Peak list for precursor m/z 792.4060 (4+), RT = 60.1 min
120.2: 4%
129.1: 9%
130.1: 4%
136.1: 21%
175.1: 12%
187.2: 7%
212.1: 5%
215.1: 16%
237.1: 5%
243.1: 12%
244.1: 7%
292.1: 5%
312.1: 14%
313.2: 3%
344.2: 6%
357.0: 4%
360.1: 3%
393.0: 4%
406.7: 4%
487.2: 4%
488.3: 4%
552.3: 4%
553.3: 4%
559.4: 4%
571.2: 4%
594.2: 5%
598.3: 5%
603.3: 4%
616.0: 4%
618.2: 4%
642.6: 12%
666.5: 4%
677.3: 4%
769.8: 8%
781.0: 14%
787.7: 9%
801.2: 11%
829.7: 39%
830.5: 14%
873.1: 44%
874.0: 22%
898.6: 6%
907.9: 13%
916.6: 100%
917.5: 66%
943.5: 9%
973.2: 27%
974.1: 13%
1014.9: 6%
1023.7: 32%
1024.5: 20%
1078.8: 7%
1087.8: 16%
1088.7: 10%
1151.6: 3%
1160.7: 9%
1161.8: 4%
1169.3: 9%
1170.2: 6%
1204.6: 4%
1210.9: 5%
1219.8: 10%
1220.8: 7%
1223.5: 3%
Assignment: IETTNGLTYQTISSGSTESRPLLYIEHR
Est. probability: 99%
Formula: C137H220N38O48
Precursor error: +0.2 ppm
Matched intensity: 53%
Backbone bonds with an ion: 14 of 27
From protein: LOC100049094 protein (tcf25.L, A3KMT4)
Residues: 152-179
Protein's organism: Xenopus laevis
Fragment annotation: 136.1 imm Y, 175.1 y1, 215.1 a2, 243.1 b2, 312.1 y2, 344.2 b3, 598.3 b6-H2O, 642.6 y10++, 801.2 y13++, 829.7 y14++, 873.1 y15++, 916.6 y16++, 943.5 y7, 973.2 y17++, 1023.7 y18++, 1087.8 y19++, 1169.3 y20++ or b22++, 1204.6 b11-H2O, 1219.8 y21++

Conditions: The sample originates from Xenopus laevis. Sample details: material: egg extract; extract: biotinylated H3.3 N-terminal tail peptide pull-down, streptavidin beads. The peptides result from digestion with trypsin. Setup: Orbitrap Fusion, HCD. Fragment m/z values are accurate only to about 0.5.